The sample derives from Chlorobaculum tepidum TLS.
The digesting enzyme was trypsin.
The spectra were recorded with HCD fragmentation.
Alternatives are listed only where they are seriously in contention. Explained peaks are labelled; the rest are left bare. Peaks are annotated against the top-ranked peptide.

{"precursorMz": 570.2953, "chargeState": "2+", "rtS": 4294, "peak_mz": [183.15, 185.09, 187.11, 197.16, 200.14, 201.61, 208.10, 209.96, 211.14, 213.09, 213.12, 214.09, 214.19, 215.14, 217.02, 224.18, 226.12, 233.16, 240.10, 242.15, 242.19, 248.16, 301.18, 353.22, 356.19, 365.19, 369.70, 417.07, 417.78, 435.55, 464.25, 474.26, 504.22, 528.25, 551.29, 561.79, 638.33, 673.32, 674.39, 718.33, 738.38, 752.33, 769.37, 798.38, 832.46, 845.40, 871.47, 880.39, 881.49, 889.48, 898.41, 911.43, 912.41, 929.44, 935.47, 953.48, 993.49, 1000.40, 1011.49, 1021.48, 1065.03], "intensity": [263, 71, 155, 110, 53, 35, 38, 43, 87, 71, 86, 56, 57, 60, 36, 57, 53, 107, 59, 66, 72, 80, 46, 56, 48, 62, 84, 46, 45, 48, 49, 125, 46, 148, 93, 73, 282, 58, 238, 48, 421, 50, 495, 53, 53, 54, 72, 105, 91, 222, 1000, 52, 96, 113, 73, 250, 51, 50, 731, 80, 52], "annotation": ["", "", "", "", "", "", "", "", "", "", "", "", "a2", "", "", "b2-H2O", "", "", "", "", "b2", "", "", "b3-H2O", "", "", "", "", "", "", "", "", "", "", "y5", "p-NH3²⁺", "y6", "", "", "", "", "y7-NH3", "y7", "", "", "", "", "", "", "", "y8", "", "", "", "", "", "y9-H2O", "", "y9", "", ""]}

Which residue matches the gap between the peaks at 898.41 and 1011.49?
The interval measures 113.08 and matches leucine or isoleucine (L/I), residue mass 113.08.

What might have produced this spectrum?
KLEMSGVGYR
Est. probability: 98%

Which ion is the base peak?
It is y8 at m/z 898.41: the last 8 residues (EMSGVGYR), charge 1+.

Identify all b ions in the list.
b2.

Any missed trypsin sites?
missed=1; after K1.

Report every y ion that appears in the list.
y5, y6, y7, y8 and y9.